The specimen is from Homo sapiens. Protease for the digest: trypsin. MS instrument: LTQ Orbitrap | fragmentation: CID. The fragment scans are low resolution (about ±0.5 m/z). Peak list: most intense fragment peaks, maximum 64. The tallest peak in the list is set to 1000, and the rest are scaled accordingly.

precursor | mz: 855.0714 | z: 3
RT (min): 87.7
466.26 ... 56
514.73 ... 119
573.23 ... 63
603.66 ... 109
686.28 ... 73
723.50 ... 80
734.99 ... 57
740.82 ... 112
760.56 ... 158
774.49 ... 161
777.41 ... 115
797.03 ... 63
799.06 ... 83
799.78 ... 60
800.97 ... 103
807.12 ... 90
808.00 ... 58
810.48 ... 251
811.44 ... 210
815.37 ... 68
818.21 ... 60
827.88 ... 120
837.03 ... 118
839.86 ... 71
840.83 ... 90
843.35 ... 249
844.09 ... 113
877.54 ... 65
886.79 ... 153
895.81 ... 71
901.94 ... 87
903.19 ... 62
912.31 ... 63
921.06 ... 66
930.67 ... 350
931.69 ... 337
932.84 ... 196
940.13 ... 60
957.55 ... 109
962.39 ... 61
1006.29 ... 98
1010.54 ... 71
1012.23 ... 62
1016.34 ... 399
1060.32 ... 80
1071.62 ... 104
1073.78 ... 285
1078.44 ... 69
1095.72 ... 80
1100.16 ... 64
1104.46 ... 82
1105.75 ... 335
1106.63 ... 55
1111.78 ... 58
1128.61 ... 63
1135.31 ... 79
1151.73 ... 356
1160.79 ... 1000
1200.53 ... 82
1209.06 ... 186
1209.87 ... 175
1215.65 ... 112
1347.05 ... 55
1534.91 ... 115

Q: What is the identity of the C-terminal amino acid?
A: Lysine, symbol K.

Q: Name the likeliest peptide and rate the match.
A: DKPSVFSGLLGFEDNFSSM[Oxidation]NLDK
P(correct): 0.99

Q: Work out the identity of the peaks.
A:
810.48 y7
957.55 y8
1071.62 y9
760.56 y13^2
901.94 y16^2
1160.79 y21^2
818.21 b8
466.26 b9^2
877.54 b16^2
921.06 b17^2
1151.73 b21^2
1209.06 b22^2
1215.65 y22-H2O^2
1200.53 b22-NH3^2 or b22-H2O^2

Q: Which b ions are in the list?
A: b8, b9, b16, b17, b21 and b22.

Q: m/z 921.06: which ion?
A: The ion b17^2 gives the peak at m/z 921.06; it corresponds to the first 17 residues (DKPSVFSGLLGFEDNFS), charge 2+.

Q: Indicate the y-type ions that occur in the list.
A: y7, y8, y9, y13, y16 and y21.